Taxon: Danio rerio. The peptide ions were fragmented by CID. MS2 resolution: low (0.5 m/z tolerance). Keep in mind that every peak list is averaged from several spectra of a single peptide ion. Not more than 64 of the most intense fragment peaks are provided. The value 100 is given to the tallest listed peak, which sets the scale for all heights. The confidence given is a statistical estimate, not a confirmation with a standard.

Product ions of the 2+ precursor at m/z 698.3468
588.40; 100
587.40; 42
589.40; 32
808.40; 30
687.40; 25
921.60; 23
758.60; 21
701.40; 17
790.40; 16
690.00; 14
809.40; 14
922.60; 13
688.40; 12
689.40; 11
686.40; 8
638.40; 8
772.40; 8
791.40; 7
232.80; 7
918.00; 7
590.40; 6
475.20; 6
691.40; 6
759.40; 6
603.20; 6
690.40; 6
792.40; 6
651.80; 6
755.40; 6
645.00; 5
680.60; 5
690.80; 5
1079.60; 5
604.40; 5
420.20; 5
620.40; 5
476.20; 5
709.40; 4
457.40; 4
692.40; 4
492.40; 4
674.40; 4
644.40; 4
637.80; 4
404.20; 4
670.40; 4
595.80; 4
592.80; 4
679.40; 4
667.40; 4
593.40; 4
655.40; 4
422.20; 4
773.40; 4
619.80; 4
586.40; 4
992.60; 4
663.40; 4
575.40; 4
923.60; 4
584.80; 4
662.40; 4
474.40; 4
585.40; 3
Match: TSQSAYAVPAGSTR
How sure: secure, 99%
Mods: none | Elemental formula: C58H94N18O22 | Calculated mass: 1394.6790 Da | Order not shown by the fragments: T1-Q3, P9-A10, G11-R14
Peaks accounted for: 404.20 b4, 420.20 y4, 457.40 b5-H2O, 474.40 y5-NH3, 475.20 b5, 588.40 y6, 589.40 y6 isotope, 620.40 b6-H2O, 638.40 b6, 670.40 y7-NH3, 687.40 y7, 688.40 y7 isotope, 691.40 b7-H2O, 709.40 b7, 758.60 y8, 759.40 y8 isotope, 790.40 b8-H2O, 808.40 b8, 809.40 b8 isotope, 921.60 y9, 922.60 y9 isotope, 992.60 y10, 1079.60 y11